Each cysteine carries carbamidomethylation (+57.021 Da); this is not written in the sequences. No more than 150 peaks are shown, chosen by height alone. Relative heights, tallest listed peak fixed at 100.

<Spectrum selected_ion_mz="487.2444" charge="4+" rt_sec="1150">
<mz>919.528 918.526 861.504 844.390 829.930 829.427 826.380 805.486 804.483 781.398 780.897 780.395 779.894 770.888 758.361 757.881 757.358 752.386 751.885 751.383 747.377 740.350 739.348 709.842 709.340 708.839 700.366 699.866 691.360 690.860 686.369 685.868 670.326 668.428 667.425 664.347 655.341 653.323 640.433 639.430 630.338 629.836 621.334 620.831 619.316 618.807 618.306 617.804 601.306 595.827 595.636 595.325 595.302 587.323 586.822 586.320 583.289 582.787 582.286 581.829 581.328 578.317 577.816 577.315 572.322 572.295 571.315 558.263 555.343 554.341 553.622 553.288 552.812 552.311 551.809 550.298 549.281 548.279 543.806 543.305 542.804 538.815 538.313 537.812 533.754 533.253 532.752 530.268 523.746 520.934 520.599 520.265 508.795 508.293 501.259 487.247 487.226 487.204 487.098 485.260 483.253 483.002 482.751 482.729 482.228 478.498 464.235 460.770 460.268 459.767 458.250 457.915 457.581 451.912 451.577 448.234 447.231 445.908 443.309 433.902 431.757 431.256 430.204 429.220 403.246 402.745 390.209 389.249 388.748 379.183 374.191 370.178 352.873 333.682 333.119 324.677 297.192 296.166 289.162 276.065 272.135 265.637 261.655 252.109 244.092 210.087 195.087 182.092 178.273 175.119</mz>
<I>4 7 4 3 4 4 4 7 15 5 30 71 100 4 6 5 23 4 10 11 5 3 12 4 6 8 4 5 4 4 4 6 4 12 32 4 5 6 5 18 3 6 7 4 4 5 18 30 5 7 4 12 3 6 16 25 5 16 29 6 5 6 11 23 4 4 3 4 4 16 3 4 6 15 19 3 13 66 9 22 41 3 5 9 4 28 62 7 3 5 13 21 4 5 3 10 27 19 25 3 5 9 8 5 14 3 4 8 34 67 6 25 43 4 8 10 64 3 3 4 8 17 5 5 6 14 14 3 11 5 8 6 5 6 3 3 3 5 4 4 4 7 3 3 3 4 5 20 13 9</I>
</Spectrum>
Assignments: 175.12 = y1 +R, 747.38 = y6, 374.19 = y6 2+, 482.23 = y8 2+ +TD, 532.75 = y9 2+ +T, 582.29 = y10 2+ +V, 617.80 = y11 2+ +A, 653.32 = y12 2+ +A, 751.38 = y14 2+ +LT[-18.0106], 501.26 = y14 3+, 779.89 = y15 2+ +G, 520.27 = y15 3+, 829.43 = y16 2+ +V, 553.29 = y16 3+, 572.30 = y17 3+ +G, 601.31 = y18 3+ +S, 844.39 = y7-H2O, 523.75 = y9-H2O 2+, 770.89 = y15-H2O 2+, 487.25 = parent 4+, 482.73 = y8 2+ M+1, 520.60 = y15 3+ M+1, 520.93 = y15 3+ M+2, 533.25 = y9 2+ M+1, 533.75 = y9 2+ M+2, 553.62 = y16 3+ M+1, 582.79 = y10 2+ M+1, 583.29 = y10 2+ M+2, 618.31 = y11 2+ M+1, 618.81 = y11 2+ M+2, 751.89 = y14 2+ M+1, 752.39 = y14 2+ M+2, 780.40 = y15 2+ M+1, 780.90 = y15 2+ M+2, 781.40 = y15 2+ M+3, 829.93 = y16 2+ M+1
Interpretation: GSSGVGLT[-18.0106]AAVTTDRETGER
Confidence: very likely
Lower-ranked matches: none close
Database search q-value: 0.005
Protein's organism: Saccharomyces cerevisiae
Precursor neutral mass: 1944.948 Da
Order not fixed by the main ion series: G1-S2, L7-T8, T13-D14, R15-E19

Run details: Taxon: Saccharomyces cerevisiae. Proteins were proteolysed with trypsin. The peptides were measured on Orbitrap Fusion Lumos.